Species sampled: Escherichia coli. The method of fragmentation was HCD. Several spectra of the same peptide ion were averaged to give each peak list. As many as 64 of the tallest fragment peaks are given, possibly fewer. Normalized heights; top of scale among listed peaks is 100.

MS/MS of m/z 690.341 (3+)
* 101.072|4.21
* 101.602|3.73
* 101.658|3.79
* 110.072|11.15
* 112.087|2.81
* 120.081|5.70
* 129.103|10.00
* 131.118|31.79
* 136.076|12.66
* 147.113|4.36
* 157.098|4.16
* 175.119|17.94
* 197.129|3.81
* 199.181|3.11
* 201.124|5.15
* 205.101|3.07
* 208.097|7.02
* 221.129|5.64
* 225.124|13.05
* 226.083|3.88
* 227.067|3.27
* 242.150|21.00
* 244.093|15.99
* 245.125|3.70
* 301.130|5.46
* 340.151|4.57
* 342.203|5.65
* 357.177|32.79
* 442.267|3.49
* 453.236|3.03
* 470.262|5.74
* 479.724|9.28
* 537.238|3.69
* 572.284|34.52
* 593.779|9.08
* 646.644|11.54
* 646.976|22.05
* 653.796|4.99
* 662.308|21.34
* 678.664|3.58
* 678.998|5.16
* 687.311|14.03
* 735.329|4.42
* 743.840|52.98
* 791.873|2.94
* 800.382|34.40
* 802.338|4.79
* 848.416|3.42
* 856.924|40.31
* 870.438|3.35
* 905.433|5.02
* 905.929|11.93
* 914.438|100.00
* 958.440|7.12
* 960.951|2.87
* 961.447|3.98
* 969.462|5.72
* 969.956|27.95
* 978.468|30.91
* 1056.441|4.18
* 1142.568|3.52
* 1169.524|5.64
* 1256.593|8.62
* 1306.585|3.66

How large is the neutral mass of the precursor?
Applying (m/z − 1.00728) × 3 yields 2068.001 Da.

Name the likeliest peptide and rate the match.
IQDLIYHLDRDDFYSR (very high, 99%)

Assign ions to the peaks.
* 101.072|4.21 [imm(Q)]
* 101.602|3.73 [none]
* 101.658|3.79 [none]
* 110.072|11.15 [imm(H)]
* 112.087|2.81 [imm(R-17)]
* 120.081|5.70 [imm(F)]
* 129.103|10.00 [none]
* 131.118|31.79 [none]
* 136.076|12.66 [imm(Y)]
* 147.113|4.36 [none]
* 157.098|4.16 [none]
* 175.119|17.94 [y1]
* 197.129|3.81 [none]
* 199.181|3.11 [none]
* 201.124|5.15 [none]
* 205.101|3.07 [none]
* 208.097|7.02 [none]
* 221.129|5.64 [none]
* 225.124|13.05 [b2-17]
* 226.083|3.88 [none]
* 227.067|3.27 [none]
* 242.150|21.00 [b2]
* 244.093|15.99 [int QD]
* 245.125|3.70 [y2-17]
* 301.130|5.46 [int YH]
* 340.151|4.57 [b3-17]
* 342.203|5.65 [int DLI]
* 357.177|32.79 [b3]
* 442.267|3.49 [a4]
* 453.236|3.03 [b4-17]
* 470.262|5.74 [b4]
* 479.724|9.28 [y7^2]
* 537.238|3.69 [y8^2]
* 572.284|34.52 [y4]
* 593.779|9.08 [y9^2]
* 646.644|11.54 [none]
* 646.976|22.05 [none]
* 653.796|4.99 [y10-17^2]
* 662.308|21.34 [y10^2]
* 678.664|3.58 [none]
* 678.998|5.16 [none]
* 687.311|14.03 [y5]
* 735.329|4.42 [y11-17^2]
* 743.840|52.98 [y11^2]
* 791.873|2.94 [y12-17^2]
* 800.382|34.40 [y12^2]
* 802.338|4.79 [y6]
* 848.416|3.42 [y13-17^2]
* 856.924|40.31 [y13^2]
* 870.438|3.35 [none]
* 905.433|5.02 [y14-18^2]
* 905.929|11.93 [y14-17^2]
* 914.438|100.00 [y14^2]
* 958.440|7.12 [y7]
* 960.951|2.87 [none]
* 961.447|3.98 [none]
* 969.462|5.72 [y15-18^2]
* 969.956|27.95 [y15-17^2]
* 978.468|30.91 [y15^2]
* 1056.441|4.18 [y8-17]
* 1142.568|3.52 [none]
* 1169.524|5.64 [y9-17]
* 1256.593|8.62 [none]
* 1306.585|3.66 [y10-17]

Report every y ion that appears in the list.
y1, y4, y5, y6, y7, y8, y9, y10, y11, y12, y13, y14 and y15.